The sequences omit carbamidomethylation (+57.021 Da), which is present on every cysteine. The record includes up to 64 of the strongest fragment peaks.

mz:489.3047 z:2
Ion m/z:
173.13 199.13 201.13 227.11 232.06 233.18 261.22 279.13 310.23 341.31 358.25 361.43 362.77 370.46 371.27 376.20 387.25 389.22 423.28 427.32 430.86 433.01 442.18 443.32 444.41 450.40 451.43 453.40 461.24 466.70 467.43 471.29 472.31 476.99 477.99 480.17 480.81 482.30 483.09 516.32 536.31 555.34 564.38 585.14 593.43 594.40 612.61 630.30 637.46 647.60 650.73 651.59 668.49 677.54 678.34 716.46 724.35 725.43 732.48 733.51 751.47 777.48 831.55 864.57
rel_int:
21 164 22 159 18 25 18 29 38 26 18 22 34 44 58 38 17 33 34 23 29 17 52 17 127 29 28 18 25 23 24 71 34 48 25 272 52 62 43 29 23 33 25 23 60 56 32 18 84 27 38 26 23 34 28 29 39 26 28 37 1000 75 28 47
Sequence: LINTILYK
Confidence: 99%
PTMs: none
Error: -0.9 ppm
Backbone bonds with an ion: 7 of 7
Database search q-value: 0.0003
Protein: Uncharacterized protein YbfF (ybfF, O31446)
Organism: Bacillus subtilis
Observed mass: 976.595 Da
Residues whose order the peaks leave open: none
What each peak is: 310.23 is y2 | 423.28 is y3 | 536.31 is y4 | 637.46 is y5 | 751.47 is y6 | 864.57 is y7 | 227.11 is b2 | 341.31 is b3 | 555.34 is b5 | 668.49 is b6 | 831.55 is b7 | 733.51 is y6-18 | 199.13 is a2 | 480.17 is prec-18(2+)

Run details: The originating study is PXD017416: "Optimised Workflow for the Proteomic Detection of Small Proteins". In terms of species, the sample is from Bacillus subtilis subsp. subtilis str. 168. Proteolytic enzyme: trypsin. Fragmentation | CID. Fragments were measured at unit resolution, so match them within 0.5 m/z.